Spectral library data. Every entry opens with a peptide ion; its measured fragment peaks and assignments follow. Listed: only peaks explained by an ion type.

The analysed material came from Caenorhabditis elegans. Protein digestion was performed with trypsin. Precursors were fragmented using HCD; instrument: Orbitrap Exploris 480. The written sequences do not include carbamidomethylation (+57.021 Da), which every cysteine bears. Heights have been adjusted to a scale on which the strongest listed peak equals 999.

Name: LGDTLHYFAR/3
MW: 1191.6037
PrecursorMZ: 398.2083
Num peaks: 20
120.080 353 immonium F
136.074 193 immonium Y
143.117 600 a2
158.092 139 y1-NH3
171.113 119 b2
175.118 761 y1
246.155 120 y2
256.091 142 GDT-H2O internal
274.102 324 GDT internal
347.175 811 y5^2
369.176 73 b4-H2O
393.223 300 y3
403.720 158 y6^2
511.757 161 y8^2
531.264 81 y9-H2O^2
531.763 86 y9-H2O^2+i
540.264 935 y9^2
556.285 999 y4
693.343 980 y5
806.424 143 y6
Confidence: 0.99

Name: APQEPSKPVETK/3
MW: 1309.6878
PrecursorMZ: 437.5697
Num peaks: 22
129.102 999 y1-H2O
130.086 79 y1-NH3
141.102 214 a2
147.112 180 y1
169.096 65 b2
230.149 53 y2-H2O
248.160 254 y2
287.164 304 y5^2
313.186 145 PSK internal
355.160 222 PQE internal
377.205 67 y3
413.888 469 y11^3
443.255 122 y8^2
476.265 52 y4
498.767 74 y9-H2O^2
539.241 53 PQEPS internal
562.797 83 y10-H2O^2
563.287 148 y10-NH3^2
571.803 54 y10^2
573.322 367 y5
620.333 188 y11^2
885.499 219 y8
Confidence: 0.99

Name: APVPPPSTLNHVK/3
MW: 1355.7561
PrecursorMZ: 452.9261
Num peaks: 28
129.101 588 y1-H2O
130.086 214 y1-NH3
141.101 664 a2
147.112 381 y1
167.117 116 PP-CO internal
169.096 972 b2
169.133 743 PV-CO internal
189.085 211 ST internal
195.112 236 PP internal
197.126 319 PV internal
246.180 95 y2
268.163 205 b3
363.870 281 y10^3
365.217 91 b4
448.246 242 y8^2
462.270 137 b5
479.266 87 y4-H2O
480.250 104 y4-NH3
487.774 132 y9-H2O^2
496.777 999 y9^2
536.299 151 y10-H2O^2
545.303 915 y10^2
575.312 300 PVPPPS internal
610.364 143 y5
711.410 179 y6
798.441 121 y7
895.497 549 y8
992.543 246 y9
Confidence: 0.99

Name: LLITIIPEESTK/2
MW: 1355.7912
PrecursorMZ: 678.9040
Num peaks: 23
129.102 31 y1-H2O
147.113 39 y1
187.144 56 IT-CO internal
197.127 49 IT-H2O internal
199.180 500 a2
215.138 177 IT internal
227.174 625 b2
310.211 158 LIT-H2O internal
328.223 91 LIT internal
335.192 54 y3
340.254 52 b3
356.145 48 PEE internal
423.296 174 b4-H2O
441.306 173 b4
464.236 49 y4
536.380 87 b5-H2O
554.388 41 b5
672.318 39 y6-H2O
690.325 999 y6
803.412 454 y7
916.491 233 y8
1017.542 482 y9
1130.622 236 y10
Confidence: 0.99